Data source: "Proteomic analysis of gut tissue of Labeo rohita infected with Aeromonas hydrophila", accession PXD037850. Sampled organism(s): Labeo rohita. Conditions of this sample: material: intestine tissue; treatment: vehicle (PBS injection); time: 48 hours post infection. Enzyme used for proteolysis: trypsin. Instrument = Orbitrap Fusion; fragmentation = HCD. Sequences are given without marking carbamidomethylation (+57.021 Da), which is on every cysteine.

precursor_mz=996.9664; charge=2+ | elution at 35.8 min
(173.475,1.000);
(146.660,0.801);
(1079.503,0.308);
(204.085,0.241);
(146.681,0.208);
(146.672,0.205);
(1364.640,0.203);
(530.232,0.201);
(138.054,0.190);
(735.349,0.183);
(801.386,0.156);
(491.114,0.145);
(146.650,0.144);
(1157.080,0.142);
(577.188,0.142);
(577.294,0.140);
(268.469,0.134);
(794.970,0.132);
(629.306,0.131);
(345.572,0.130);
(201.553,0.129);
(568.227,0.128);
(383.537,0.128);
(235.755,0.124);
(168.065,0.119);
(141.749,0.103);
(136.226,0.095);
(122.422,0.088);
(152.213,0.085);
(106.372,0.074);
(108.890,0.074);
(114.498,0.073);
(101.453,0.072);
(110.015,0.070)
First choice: YTQHVDESQAVSAAQSGSK, probability 60%
Observed mass: 1991.918 Da
Fragment ions:
  530.23 b4
  577.29 y6
  629.31 b5
  735.35 y8
  1364.64 y14